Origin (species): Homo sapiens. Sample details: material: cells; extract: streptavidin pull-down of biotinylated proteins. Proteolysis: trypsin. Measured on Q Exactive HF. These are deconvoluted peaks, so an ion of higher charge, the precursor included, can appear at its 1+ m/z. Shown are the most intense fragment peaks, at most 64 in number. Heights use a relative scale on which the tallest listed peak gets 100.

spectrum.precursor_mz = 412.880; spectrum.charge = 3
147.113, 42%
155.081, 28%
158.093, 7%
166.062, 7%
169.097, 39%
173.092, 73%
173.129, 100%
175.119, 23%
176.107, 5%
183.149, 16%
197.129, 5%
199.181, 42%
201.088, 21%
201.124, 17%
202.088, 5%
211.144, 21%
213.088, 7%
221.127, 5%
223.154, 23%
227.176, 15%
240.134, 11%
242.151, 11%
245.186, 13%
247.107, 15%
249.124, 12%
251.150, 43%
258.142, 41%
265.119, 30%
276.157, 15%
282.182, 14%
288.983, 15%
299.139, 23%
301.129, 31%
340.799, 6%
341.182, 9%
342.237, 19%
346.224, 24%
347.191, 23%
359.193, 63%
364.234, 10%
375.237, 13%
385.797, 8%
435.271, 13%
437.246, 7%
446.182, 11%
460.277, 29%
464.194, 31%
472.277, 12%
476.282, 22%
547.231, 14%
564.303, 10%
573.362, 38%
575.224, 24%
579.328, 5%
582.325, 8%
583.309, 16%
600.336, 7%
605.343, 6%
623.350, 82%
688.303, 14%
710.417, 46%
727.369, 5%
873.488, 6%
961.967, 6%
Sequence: AEYYHLLAEK [0.99]
Modified residues: none; Theoretical neutral mass: 1235.6186 Da; Intensity explained: 29%; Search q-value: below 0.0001; Protein: Histone acetyltransferase p300 (EP300, Q09472); Observed mass: 1235.618 Da
Matched peaks: y1 (147.113); y2 (276.157); y3 (347.191); y4 (460.277); y5 (573.362); y6 (710.417); y7 (873.488); y7++ (437.246); b2 (201.088); y2-H2O (258.142); a2 (173.092); int(HLL) (364.234); int(HLLA) (435.271); int(YYH) (464.194)